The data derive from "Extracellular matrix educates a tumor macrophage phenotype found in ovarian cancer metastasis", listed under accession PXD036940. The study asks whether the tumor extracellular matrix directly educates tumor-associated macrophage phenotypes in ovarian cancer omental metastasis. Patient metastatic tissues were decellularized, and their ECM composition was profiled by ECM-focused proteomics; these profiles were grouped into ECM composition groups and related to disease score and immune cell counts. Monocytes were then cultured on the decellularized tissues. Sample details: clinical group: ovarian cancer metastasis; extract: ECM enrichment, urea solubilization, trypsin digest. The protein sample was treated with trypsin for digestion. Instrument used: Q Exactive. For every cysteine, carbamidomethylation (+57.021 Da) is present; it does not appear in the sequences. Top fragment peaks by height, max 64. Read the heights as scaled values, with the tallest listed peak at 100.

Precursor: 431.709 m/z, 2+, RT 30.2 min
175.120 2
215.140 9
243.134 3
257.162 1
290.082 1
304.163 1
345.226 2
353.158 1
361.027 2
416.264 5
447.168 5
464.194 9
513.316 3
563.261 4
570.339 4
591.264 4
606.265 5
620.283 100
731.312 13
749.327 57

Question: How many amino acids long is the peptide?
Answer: Its length is 7 residues.

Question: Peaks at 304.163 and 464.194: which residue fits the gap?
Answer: With a residue mass of 160.031, cysteine (C) with carbamidomethylation matches the gap of 160.031.

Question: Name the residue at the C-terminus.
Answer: That is arginine (R).

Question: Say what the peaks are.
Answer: 175.120 (y1 +R); 304.163 (y2 +E); 464.194 (y3 +C); 563.261 (y4 +V); 620.283 (y5 +G); 749.327 (y6 +E); 243.134 (b2 +LE); 447.168 (y3-NH3); 731.312 (y6-H2O); 215.140 (a2); 290.082 (int(CE))

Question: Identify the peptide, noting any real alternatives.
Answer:
#1 LEGVCER | secure